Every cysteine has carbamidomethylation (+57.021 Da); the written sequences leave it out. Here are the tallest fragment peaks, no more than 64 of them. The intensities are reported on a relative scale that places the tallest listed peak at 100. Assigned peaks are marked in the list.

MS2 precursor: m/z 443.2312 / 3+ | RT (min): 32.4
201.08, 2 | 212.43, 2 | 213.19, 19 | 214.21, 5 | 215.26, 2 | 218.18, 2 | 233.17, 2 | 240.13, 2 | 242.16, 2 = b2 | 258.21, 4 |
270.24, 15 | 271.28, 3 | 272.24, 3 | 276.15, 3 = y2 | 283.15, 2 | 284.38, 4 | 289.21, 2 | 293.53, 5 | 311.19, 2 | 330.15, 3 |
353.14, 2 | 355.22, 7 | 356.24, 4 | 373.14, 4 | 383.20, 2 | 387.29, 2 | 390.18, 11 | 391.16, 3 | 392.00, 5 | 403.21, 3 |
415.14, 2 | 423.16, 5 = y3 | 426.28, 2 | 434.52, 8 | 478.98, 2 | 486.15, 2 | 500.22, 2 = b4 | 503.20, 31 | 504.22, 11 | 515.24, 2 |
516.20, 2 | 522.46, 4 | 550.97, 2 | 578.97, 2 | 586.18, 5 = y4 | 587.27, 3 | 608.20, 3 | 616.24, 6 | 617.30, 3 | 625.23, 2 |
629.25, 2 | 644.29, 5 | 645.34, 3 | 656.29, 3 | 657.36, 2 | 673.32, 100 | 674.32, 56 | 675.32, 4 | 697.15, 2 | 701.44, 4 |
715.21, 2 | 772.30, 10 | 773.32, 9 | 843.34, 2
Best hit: IKEELEYFEK 90%
Mods: none | Chemical formula: C62H94N12O20 | Calculated mass: 1326.6707 Da | Precursor mass error: +0.8 ppm | Cleavages seen: 5 of 9 | From protein: Putative pyruvate, phosphate dikinase regulatory protein (yqfL, P54470) | Organism: Bacillus subtilis | Precursor neutral mass: 1326.672 Da | Stretches of unproven order: I1-K2, L5-E6, E9-K10

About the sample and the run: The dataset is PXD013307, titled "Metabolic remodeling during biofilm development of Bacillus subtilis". The origin of the sample is Bacillus subtilis subsp. subtilis NCIB 3610 = ATCC 6051 = DSM 10. Peptides were produced with trypsin as the protease. The method of fragmentation was HCD. Low-resolution MS/MS; allow 0.5 m/z on fragment masses.